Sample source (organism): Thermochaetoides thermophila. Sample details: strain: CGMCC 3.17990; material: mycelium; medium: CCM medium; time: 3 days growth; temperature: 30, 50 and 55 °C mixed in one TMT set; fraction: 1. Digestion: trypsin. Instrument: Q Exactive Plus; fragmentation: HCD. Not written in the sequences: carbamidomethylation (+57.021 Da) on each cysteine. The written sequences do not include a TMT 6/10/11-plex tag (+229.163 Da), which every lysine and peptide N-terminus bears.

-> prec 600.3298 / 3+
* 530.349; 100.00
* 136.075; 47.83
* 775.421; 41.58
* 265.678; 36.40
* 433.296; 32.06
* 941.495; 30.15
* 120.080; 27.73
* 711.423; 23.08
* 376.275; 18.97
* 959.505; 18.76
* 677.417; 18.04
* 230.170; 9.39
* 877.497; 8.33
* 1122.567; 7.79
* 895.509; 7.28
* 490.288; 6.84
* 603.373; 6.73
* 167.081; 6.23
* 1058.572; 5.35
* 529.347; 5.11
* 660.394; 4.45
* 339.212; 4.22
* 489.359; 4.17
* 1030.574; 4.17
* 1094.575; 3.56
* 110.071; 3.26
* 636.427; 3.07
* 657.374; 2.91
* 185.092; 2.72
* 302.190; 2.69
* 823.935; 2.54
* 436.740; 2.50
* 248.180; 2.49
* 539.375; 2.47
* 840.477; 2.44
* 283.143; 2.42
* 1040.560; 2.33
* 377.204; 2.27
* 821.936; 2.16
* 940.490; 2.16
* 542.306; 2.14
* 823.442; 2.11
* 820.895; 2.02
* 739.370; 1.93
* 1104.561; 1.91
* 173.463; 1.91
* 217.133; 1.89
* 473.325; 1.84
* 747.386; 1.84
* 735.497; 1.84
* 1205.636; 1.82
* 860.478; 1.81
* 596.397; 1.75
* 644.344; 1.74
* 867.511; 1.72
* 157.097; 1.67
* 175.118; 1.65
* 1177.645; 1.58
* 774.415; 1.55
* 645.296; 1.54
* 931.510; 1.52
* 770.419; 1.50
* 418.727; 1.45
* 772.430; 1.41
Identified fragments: 120.080 Imm-F, 136.075 Imm-Y, 157.097 PS-CO internal, 167.081 PS-H2O internal, 185.092 PS internal, 230.170 whole tag, 265.678 y(3)(2+), 339.212 y(4)(2+), 376.275 y(1), 377.204 b(1), 433.296 y(2), 490.288 b(2), 530.349 y(3), 539.375 b(3)-CH4SO, 596.397 b(4)-CH4SO, 603.373 b(3), 660.394 b(4), 677.417 y(4), 711.423 b(5)-CH4SO, 775.421 b(5), 840.477 y(5), 895.509 b(7)-CH4SO, 931.510 a(7), 941.495 b(7)-H2O, 959.505 b(7), 1058.572 b(8)-CH4SO, 1094.575 a(8), 1104.561 b(8)-H2O, 1122.567 b(8), 1205.636 b(9)-CH4SO
Peptide: M(ox)ILGDPSYFPGK
Estimated probability: 99%
Calculated monoisotopic mass: 1797.9741 Da | Explained intensity: 85% | Bonds covered: 10 of 11 | Order not shown by the fragments: P6-S7